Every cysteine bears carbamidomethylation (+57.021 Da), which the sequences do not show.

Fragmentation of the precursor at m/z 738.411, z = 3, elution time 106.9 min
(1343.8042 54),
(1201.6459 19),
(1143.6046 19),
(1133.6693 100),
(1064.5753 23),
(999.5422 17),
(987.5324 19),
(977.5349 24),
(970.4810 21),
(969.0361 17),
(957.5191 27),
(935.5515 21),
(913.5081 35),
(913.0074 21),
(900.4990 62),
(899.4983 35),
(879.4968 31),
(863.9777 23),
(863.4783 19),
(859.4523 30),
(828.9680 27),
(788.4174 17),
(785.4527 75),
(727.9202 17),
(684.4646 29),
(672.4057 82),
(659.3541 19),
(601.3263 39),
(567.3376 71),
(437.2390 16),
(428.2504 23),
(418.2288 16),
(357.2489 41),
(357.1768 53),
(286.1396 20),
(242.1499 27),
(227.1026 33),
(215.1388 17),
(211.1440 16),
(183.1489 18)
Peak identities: 684.46 [y6], 1133.67 [y10], 567.34 [y10 2+], 1343.80 [y12], 672.41 [y12 2+], 785.45 [y14 2+], 828.97 [y15 2+], 879.50 [y16 2+], 242.15 [b3], 357.18 [b4], 727.92 [y13-H2O 2+], 183.15 [int PL-CO], 211.14 [int PL], 215.14 [int LT], 227.10 [int PE], 286.14 [int GLD], 437.24 [int PEPL]
Best match: AGLDVTSPEPLPTNHPLLTLK
Confidence: 99%
Elemental formula: C100H165N25O31
Monoisotopic mass: 2212.2103 Da
Matched intensity: 54%
From protein: Glyoxylate reductase/hydroxypyruvate reductase (GRHPR, Q9UBQ7)
Precursor neutral mass: 2212.211 Da

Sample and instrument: The sample was prepared from Homo sapiens. Conditions of this sample: run type: fraction series; material: cell lysate tryptic digest; method: 2D SCX-RP UHPLC-MS/MS, long gradients; fraction: SCX 50 mM salt step. Spectra were acquired by HCD fragmentation.